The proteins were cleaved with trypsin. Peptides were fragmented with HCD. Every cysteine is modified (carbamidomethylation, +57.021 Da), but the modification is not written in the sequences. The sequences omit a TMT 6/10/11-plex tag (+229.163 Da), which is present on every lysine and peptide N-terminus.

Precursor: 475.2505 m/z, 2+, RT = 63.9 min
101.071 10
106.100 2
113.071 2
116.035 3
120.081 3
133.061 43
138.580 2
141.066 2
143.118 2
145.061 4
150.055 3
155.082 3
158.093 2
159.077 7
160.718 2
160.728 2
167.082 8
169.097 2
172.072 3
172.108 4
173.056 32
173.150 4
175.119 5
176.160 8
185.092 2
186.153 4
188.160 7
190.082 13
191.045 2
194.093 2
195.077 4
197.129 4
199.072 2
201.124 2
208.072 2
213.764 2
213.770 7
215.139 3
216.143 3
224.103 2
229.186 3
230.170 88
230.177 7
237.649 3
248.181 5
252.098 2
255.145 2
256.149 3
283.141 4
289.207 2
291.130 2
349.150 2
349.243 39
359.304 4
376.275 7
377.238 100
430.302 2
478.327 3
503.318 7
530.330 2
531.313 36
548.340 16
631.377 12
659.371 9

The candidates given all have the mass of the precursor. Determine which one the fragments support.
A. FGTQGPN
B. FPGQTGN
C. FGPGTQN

FPGQTGN, listed as B.

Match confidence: 0.90
Peak assignments:
133.061,y1
190.082,y2
291.130,y3
377.238,b1
531.313,b3
659.371,b4
116.035,y1-NH3
172.072,y2-H2O
173.056,y2-NH3
349.243,a1
503.318,a3
631.377,a4
141.066,TG-H2O internal
155.082,PG internal
159.077,TG internal
283.141,PGQ internal
101.071,immonium Q
120.081,immonium F
230.170,tag ion